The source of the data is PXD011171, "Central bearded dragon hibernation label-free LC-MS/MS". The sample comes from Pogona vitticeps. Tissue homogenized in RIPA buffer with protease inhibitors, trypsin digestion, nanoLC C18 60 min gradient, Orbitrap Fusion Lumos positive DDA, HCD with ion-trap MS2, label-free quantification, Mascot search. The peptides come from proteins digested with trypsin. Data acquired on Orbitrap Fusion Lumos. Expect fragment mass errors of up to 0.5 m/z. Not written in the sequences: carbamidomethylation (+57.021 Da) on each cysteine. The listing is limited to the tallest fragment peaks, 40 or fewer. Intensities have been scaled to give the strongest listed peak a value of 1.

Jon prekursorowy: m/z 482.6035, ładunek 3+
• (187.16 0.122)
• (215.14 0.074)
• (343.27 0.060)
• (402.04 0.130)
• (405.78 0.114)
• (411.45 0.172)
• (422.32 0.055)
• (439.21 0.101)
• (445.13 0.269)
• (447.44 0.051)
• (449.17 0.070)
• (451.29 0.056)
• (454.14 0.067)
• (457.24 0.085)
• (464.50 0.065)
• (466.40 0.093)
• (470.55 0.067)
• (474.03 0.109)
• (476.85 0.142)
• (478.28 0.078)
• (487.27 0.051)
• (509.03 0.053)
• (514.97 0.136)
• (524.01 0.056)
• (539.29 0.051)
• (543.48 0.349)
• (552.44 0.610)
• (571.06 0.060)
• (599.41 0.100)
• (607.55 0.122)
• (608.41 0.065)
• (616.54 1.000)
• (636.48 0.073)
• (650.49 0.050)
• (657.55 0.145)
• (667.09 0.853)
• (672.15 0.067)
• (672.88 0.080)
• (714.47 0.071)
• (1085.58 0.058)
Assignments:
451.29 y8(2+)
509.03 y9(2+) +D
552.44 y10(2+) +S
616.54 y11(2+) +K
411.45 y11(3+)
667.09 y12(2+) +T
445.13 y12(3+)
215.14 b2 +LT
343.27 b3 +K
464.50 b8(2+)
650.49 b12(2+)
1085.58 y10-H2O
543.48 y10-H2O(2+)
607.55 y11-H2O(2+)
187.16 a2
476.85 precursor-H2O(3+)
Top hit: LTKSDRPELTSAK
Conf.: very strong, 99%
Alternatives: -
Molecular formula: C61H108N18O22; Intensity explained: 67%; Bonds covered: 7 of 12